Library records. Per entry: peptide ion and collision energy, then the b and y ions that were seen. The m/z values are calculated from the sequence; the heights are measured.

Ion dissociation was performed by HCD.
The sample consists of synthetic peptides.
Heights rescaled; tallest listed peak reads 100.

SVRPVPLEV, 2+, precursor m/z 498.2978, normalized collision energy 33
118.0863 : 24% "y1+"
187.1077 : 1% "b2+"
220.6344 : 1% "b4++"
247.1288 : 3% "y2+"
270.1686 : 4% "b5++"
318.6950 : 18% "b6++"
343.2088 : 12% "b3+"
360.2129 : 1% "y3+"
375.2371 : 1% "b7++"
439.7584 : 1% "b8++"
440.2616 : 3% "b4+"
457.2657 : 6% "y4+"
539.3300 : 100% "b5+"
636.3828 : 2% "b6+"
749.4669 : 64% "b7+"
809.4880 : 2% "y7+"
878.5094 : 40% "b8+"

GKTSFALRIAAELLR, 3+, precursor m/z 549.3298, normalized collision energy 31
175.1190 : 4% "y1+"
186.1237 : 32% "b2+"
287.1714 : 4% "b3+"
288.2030 : 1% "y2+"
301.1870 : 1% "y5++"
374.2034 : 1% "b4+"
401.2871 : 2% "y3+"
431.2507 : 1% "b8++"
471.2982 : 1% "y8++"
487.7927 : 1% "b9++"
521.2719 : 1% "b5+"
523.3113 : 1% "b10++"
527.8402 : 2% "y9++"
530.3297 : 5% "y4+"
558.8298 : 1% "b11++"
563.3588 : 9% "y10++"
592.3090 : 1% "b6+"
601.3668 : 2% "y5+"
623.3511 : 1% "b12++"
636.8929 : 12% "y11++"
672.4039 : 2% "y6+"
679.8932 : 1% "b13++"
680.4090 : 37% "y12++"
730.9328 : 100% "y13++"
736.4352 : 1% "b14++"
785.4880 : 1% "y7+"
861.4941 : 1% "b8+"

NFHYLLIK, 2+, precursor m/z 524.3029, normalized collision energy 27
147.1128 : 42% "y1+"
260.1969 : 17% "y2+"
262.1186 : 15% "b2+"
338.1661 : 1% "b5++"
373.2809 : 7% "y3+"
393.7473 : 100% "y6++"
394.7081 : 1% "b6++"
399.1775 : 20% "b3+"
467.2815 : 34% "y7++"
486.3650 : 10% "y4+"
562.2408 : 11% "b4+"
649.4283 : 39% "y5+"
675.3250 : 19% "b5+"
786.4872 : 66% "y6+"
788.4090 : 42% "b6+"
901.4930 : 17% "b7+"
933.5557 : 3% "y7+"

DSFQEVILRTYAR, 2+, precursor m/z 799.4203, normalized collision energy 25
175.1190 : 12% "y1+"
478.1932 : 1% "b4+"
496.3060 : 13% "y8++"
510.2671 : 2% "y4+"
607.2358 : 2% "b5+"
624.8566 : 1% "y10++"
706.3043 : 2% "b6+"
741.9068 : 100% "y12++"
819.3883 : 2% "b7+"
932.4724 : 1% "b8+"
1088.5735 : 3% "b9+"
1352.6844 : 2% "b11+"
1423.7216 : 7% "b12+"

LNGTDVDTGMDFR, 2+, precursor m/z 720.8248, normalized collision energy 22
175.1190 : 5% "y1+"
228.1343 : 39% "b2+"
285.1557 : 16% "b3+"
322.1874 : 39% "y2+"
386.2034 : 9% "b4+"
437.2143 : 7% "y3+"
501.2303 : 9% "b5+"
600.2988 : 16% "b6+"
625.2762 : 32% "y5+"
664.2828 : 26% "y12++"
715.3257 : 20% "b7+"
726.3239 : 42% "y6+"
841.3509 : 100% "y7+"
940.4193 : 32% "y8+"
1055.4463 : 64% "y9+"
1119.4623 : 8% "b11+"
1156.4939 : 21% "y10+"
1213.5154 : 65% "y11+"

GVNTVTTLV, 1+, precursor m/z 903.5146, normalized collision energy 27
231.1703 : 18% "y2+"
271.1401 : 25% "b3+"
372.1878 : 100% "b4+"
433.2657 : 16% "y4+"
471.2562 : 61% "b5+"
572.3038 : 33% "b6+"
673.3515 : 34% "b7+"
786.4356 : 28% "b8+"

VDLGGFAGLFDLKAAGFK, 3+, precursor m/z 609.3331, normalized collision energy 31
147.1128 : 16% "y1+"
215.1026 : 51% "b2+"
294.1812 : 8% "y2+"
328.1867 : 8% "b3+"
351.2027 : 10% "y3+"
367.7316 : 8% "y7++"
422.2398 : 10% "y4+"
493.2769 : 20% "y5+"
498.7793 : 3% "y9++"
555.3213 : 7% "y10++"
583.8320 : 24% "y11++"
619.3506 : 36% "y12++"
621.3719 : 13% "y6+"
692.8848 : 16% "y13++"
721.3956 : 23% "y14++"
734.4559 : 16% "y7+"
749.9062 : 100% "y15++"
806.4483 : 19% "y16++"
849.4828 : 25% "y8+"
863.9618 : 29% "y17++"
996.5513 : 46% "y9+"
1109.6354 : 9% "y10+"
1166.6569 : 36% "y11+"
1237.6940 : 17% "y12+"

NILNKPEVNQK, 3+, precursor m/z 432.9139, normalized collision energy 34
138.0893 : 1% "y2++"
147.1128 : 8% "y1+"
195.1108 : 1% "y3++"
228.1343 : 15% "b2+"
275.1714 : 4% "y2+"
357.6927 : 9% "y6++"
389.2143 : 16% "y3+"
421.7402 : 14% "y7++"
478.7616 : 7% "y8++"
488.2827 : 13% "y4+"
535.3036 : 9% "y9++"
617.3253 : 6% "y5+"
714.3781 : 100% "y6+"
842.4730 : 9% "y7+"
956.5160 : 3% "y8+"

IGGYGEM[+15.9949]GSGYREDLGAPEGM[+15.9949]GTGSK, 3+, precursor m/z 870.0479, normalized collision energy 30
147.1128 : 5% "y1+"
171.1128 : 18% "b2+"
228.1343 : 35% "b3+"
234.1448 : 3% "y2+"
291.1663 : 7% "y3+"
391.1976 : 9% "b4+"
392.2140 : 5% "y4+"
440.1975 : 65% "y9++"
449.2354 : 12% "y5+"
475.7160 : 5% "y10++"
577.2617 : 5% "b6+"
596.2708 : 3% "y6+"
653.2923 : 19% "y7+"
687.2932 : 4% "b13++"
724.2971 : 3% "b7+"
744.8066 : 18% "b14++"
782.3349 : 8% "y8+"
829.8594 : 5% "b16++"
842.3858 : 7% "y16++"
865.3779 : 10% "b17++"
879.3876 : 100% "y9+"
914.4125 : 12% "y18++"
942.9233 : 46% "y19++"
950.4247 : 8% "y10+"
1007.4462 : 31% "y11+"
1016.4410 : 33% "y20++"
1080.9623 : 12% "y21++"
1109.4730 : 54% "y22++"
1120.5303 : 11% "y12+"
1159.4886 : 7% "b23++"
1187.9994 : 10% "b24++"
1191.0046 : 5% "y23++"
1219.5154 : 10% "y24++"
1248.0261 : 35% "y25++"

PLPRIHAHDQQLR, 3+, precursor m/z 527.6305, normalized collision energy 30
175.1190 : 12% "y1+"
211.1441 : 10% "b2+"
357.7241 : 4% "b6++"
393.2427 : 4% "b7++"
398.7067 : 14% "y6++"
434.2252 : 6% "y7++"
461.7721 : 3% "b8++"
544.3202 : 10% "y4+"
647.3442 : 2% "b11++"
659.3471 : 14% "y5+"
685.8737 : 100% "y11++"
714.4410 : 5% "b6+"
742.4156 : 12% "y12++"
785.4781 : 6% "b7+"
796.4060 : 5% "y6+"
867.4431 : 4% "y7+"

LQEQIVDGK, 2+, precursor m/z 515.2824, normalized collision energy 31
147.1128 : 22% "y1+"
204.1343 : 30% "y2+"
242.1499 : 63% "b2+"
319.1612 : 29% "y3+"
371.1925 : 15% "b3+"
418.2296 : 27% "y4+"
458.7404 : 9% "y8++"
499.2511 : 9% "b4+"
531.3137 : 12% "y5+"
612.3351 : 6% "b5+"
659.3723 : 15% "y6+"
788.4149 : 100% "y7+"
916.4734 : 16% "y8+"